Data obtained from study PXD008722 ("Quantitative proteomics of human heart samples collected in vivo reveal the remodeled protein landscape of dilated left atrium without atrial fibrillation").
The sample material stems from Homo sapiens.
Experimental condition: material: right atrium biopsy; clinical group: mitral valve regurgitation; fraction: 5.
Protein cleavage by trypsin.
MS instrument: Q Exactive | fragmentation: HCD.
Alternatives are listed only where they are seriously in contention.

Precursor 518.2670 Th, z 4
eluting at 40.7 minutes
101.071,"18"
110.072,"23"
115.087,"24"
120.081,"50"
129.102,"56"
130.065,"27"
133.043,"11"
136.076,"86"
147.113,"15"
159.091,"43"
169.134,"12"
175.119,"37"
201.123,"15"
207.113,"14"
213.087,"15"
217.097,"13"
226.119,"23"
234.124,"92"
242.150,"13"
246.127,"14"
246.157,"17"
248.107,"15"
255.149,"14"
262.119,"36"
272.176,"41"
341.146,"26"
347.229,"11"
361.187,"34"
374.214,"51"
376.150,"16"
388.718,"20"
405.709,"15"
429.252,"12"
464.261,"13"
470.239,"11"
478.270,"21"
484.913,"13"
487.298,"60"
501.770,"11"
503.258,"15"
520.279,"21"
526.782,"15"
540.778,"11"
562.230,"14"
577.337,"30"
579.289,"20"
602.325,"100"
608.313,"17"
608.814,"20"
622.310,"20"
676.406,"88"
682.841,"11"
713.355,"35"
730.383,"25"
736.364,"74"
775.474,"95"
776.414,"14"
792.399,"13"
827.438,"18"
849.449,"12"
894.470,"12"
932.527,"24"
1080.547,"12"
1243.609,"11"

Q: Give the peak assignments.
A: 101.07 = Q immonium; 136.08 = Y immonium; 159.09 = W immonium; 175.12 = y(1); 246.16 = y(2); 341.15 = PQD internal; 374.21 = y(3); 376.15 = PDY internal; 405.71 = y(7)-NH3++; 487.30 = y(4); 540.78 = b(8)++; 562.23 = PDYW internal; 602.33 = y(5); 622.31 = b(9)++; 713.36 = y(6)-NH3; 730.38 = y(6); 827.44 = y(7); 894.47 = b(7); 1080.55 = b(8); 1243.61 = b(9)

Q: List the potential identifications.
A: KYKVPDYWYPQDLQAR (99%)

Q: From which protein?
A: Glutathione S-transferase theta-1 (GSTT1, P30711), residues 77 to 92.